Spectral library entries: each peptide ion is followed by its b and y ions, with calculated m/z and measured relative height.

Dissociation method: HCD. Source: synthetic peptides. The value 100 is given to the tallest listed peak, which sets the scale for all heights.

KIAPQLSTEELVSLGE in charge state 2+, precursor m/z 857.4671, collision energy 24
#1 148.060	12 [y1]
#2 205.082	64 [y2]
#3 242.186	6 [b2]
#4 313.223	45 [b3]
#5 318.166	50 [y3]
#6 405.198	100 [y4]
#7 484.774	1 [b9^2]
#8 504.266	22 [y5]
#9 538.335	9 [b5]
#10 549.295	23 [b10^2]
#11 605.838	65 [b11^2]
#12 617.350	7 [y6]
#13 651.419	27 [b6]
#14 655.372	54 [b12^2]
#15 698.888	70 [b13^2]
#16 738.451	12 [b7]
#17 755.430	24 [b14^2]
#18 783.940	31 [b15^2]
#19 875.436	2 [y8]
#20 968.541	9 [b9]
#21 976.483	1 [y9]
#22 1063.515	2 [y10]
#23 1097.584	25 [b10]
#24 1176.599	1 [y11]
#25 1210.668	34 [b11]
#26 1309.736	65 [b12]
#27 1396.768	13 [b13]
#28 1401.711	4 [y13]

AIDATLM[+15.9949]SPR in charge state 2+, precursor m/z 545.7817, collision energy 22
#1 175.119	1 [y1]
#2 185.128	61 [b2]
#3 272.172	8 [y2]
#4 300.155	37 [b3]
#5 310.165	1 [y5^2]
#6 359.204	20 [y3]
#7 360.689	4 [y6^2]
#8 371.193	16 [b4]
#9 396.208	2 [y7^2]
#10 453.721	19 [y8^2]
#11 472.240	14 [b5]
#12 506.239	28 [y4]
#13 510.263	10 [y9^2]
#14 585.324	4 [b6]
#15 619.323	34 [y5]
#16 720.371	41 [y6]
#17 732.360	4 [b7]
#18 791.408	24 [y7]
#19 819.392	2 [b8]
#20 906.435	100 [y8]
#21 1019.519	1 [y9]

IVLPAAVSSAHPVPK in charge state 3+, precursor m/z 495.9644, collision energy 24
#1 147.113	3 [y1]
#2 213.160	52 [b2]
#3 244.166	13 [y2]
#4 326.244	10 [b3]
#5 411.727	1 [y8^2]
#6 440.287	4 [y4]
#7 496.780	12 [y10^2]
#8 532.298	7 [y11^2]
#9 577.346	2 [y5]
#10 580.825	100 [y12^2]
#11 637.367	74 [y13^2]
#12 648.383	2 [y6]
#13 686.901	9 [y14^2]
#14 735.415	3 [y7]
#15 822.447	10 [y8]
#16 921.515	3 [y9]
#17 992.552	4 [y10]
#18 1063.589	2 [y11]

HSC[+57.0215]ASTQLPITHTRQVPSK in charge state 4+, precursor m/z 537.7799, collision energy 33
#1 147.113	7 [y1]
#2 225.098	9 [b2]
#3 228.587	1 [b4^2]
#4 234.145	3 [y2]
#5 272.103	1 [b5^2]
#6 322.626	1 [b6^2]
#7 331.198	22 [y3]
#8 385.129	6 [b3]
#9 421.910	14 [y11^3]
#10 430.266	1 [y4]
#11 443.198	3 [b8^2]
#12 456.166	13 [b4]
#13 476.770	5 [y8^2]
#14 527.294	20 [y9^2]
#15 543.198	10 [b5]
#16 558.325	1 [y5]
#17 583.836	8 [y10^2]
#18 632.362	100 [y11^2]
#19 644.246	4 [b6]
#20 668.002	1 [b18^3]
#21 688.904	11 [y12^2]
#22 714.426	2 [y6]
#23 752.933	2 [y13^2]
#24 772.304	26 [b7]
#25 815.473	4 [y7]
#26 885.388	4 [b8]
#27 952.532	6 [y8]
#28 1053.580	7 [y9]

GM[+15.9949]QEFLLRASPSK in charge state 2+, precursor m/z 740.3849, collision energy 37
#1 147.113	29 [y1]
#2 205.064	37 [b2]
#3 234.145	24 [y2]
#4 331.198	75 [y3]
#5 333.123	17 [b3]
#6 418.230	18 [y4]
#7 462.165	6 [b4]
#8 489.267	9 [y5]
#9 509.806	6 [y9^2]
#10 638.356	7 [y11^2]
#11 645.368	32 [y6]
#12 758.452	38 [y7]
#13 871.536	62 [y8]
#14 1018.604	100 [y9]
#15 1147.647	69 [y10]
#16 1149.572	11 [b10]
#17 1275.706	35 [y11]

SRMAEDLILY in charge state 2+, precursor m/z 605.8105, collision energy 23
#1 182.081	16 [y1]
#2 295.165	39 [y2]
#3 345.647	1 [b6^2]
#4 402.189	8 [b7^2]
#5 408.249	1 [y3]
#6 446.218	1 [b4]
#7 458.731	24 [b8^2]
#8 515.273	12 [b9^2]
#9 575.261	2 [b5]
#10 690.288	3 [b6]
#11 803.372	27 [b7]
#12 916.456	100 [b8]
#13 1029.540	24 [b9]

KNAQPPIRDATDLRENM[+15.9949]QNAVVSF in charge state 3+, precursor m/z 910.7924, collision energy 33
#1 166.086	68 [y1]
#2 243.145	7 [b2]
#3 253.118	100 [y2]
#4 314.182	5 [b3]
#5 352.187	11 [y3]
#6 442.241	7 [b4]
#7 654.339	11 [b12^2]
#8 853.453	5 [b15^2]
#9 911.429	54 [y8]
#10 983.992	10 [b17^2]
#11 1020.559	7 [b9]
#12 1105.043	13 [b19^2]
#13 1140.561	37 [b20^2]
#14 1145.068	17 [y20^2]
#15 1190.095	40 [b21^2]
#16 1239.630	9 [b22^2]
#17 1307.670	11 [b12]